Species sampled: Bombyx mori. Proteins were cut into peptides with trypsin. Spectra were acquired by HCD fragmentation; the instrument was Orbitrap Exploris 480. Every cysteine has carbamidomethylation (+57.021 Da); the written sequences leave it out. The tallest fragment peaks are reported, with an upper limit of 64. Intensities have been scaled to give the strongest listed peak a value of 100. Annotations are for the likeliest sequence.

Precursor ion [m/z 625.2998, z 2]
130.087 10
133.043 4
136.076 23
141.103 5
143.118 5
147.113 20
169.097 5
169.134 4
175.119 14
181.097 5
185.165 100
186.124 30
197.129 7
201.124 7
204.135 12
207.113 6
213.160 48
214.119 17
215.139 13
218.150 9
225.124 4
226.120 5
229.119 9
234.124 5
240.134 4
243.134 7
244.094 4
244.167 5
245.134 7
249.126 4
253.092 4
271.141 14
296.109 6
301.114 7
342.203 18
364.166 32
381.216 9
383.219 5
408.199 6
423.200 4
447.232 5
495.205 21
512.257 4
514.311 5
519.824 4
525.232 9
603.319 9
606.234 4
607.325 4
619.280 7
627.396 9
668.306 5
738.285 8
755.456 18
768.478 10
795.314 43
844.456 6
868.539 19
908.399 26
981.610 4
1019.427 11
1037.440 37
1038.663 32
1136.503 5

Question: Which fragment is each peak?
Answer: [(147.113, "y1 +K"), (204.135, "y2 +G"), (364.166, "y3 +C"), (495.205, "y4 +M"), (795.314, "y7 +GNE"), (908.399, "y8 +L"), (1037.440, "y9 +E"), (1136.503, "y10 +V"), (213.160, "b2 +LV"), (342.203, "b3 +E"), (130.087, "y1-NH3"), (186.124, "y2-H2O"), (606.234, "y5-H2O"), (1019.427, "y9-H2O"), (185.165, "a2"), (201.124, "internal-VE-CO"), (215.139, "internal-EL-CO"), (225.124, "internal-EL-H2O"), (229.119, "internal-VE"), (243.134, "internal-EL"), (244.094, "internal-NE"), (301.114, "internal-GNE"), (133.043, "imm. C(cam)")]

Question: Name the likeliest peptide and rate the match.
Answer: LVELGNEMCGK [99%]

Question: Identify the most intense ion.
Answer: m/z 185.165 is labelled a2, which refers to the first 2 residues (LV), charge 1+, minus CO.